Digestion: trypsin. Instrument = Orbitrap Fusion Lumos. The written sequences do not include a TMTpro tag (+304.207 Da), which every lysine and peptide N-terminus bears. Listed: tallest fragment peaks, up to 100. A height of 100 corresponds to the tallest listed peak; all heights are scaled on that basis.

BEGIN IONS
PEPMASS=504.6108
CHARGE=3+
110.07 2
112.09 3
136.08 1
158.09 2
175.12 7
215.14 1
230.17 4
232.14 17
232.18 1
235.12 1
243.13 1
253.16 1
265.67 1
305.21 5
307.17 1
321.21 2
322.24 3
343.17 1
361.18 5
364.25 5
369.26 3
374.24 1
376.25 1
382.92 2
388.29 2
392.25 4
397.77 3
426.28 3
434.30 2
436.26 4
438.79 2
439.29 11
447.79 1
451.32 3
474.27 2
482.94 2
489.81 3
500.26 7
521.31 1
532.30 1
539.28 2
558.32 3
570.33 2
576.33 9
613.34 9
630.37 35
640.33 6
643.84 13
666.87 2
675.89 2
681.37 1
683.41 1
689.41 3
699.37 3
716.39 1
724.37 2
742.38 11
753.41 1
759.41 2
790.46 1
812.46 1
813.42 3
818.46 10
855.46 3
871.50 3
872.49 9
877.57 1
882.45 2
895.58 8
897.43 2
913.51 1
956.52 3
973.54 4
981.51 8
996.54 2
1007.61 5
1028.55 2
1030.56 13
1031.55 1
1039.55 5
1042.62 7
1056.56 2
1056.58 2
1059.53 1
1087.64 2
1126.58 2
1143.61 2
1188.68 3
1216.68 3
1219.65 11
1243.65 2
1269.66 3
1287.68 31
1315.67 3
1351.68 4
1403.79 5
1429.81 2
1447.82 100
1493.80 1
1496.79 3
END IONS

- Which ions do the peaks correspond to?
  112.09 = immonium R-NH3, 158.09 = y1-NH3, 175.12 = y1, 232.14 = y2, 305.21 = cleaved tag, 307.17 = y5-NH3^2, 343.17 = y3-H2O, 361.18 = y3, 364.25 = a1, 392.25 = b1, 500.26 = y4-NH3, 539.28 = b2, 576.33 = b3-CH4SO, 613.34 = y5-NH3, 630.37 = y5, 640.33 = b3, 689.41 = b4-CH4SO, 742.38 = y6-NH3, 753.41 = b4, 759.41 = y6, 818.46 = b5-CH4SO, 855.46 = y7-NH3, 872.49 = y7, 882.45 = b5, 956.52 = y8-NH3, 973.54 = y8, 1056.58 = y9-CH4SO, 1087.64 = b7-CH4SO, 1216.68 = b8-CH4SO

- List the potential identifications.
  SM[+15.9949]TLEIREGR
How sure: confident, 99%
Other possibilities: none

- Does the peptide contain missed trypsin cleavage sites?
  The enzyme failed to cut after R7, giving a count of 1.

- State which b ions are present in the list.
  b1, b2, b3, b4 and b5.

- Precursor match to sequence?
  The error is +0.5 ppm relative to the theoretical m/z of 504.6105.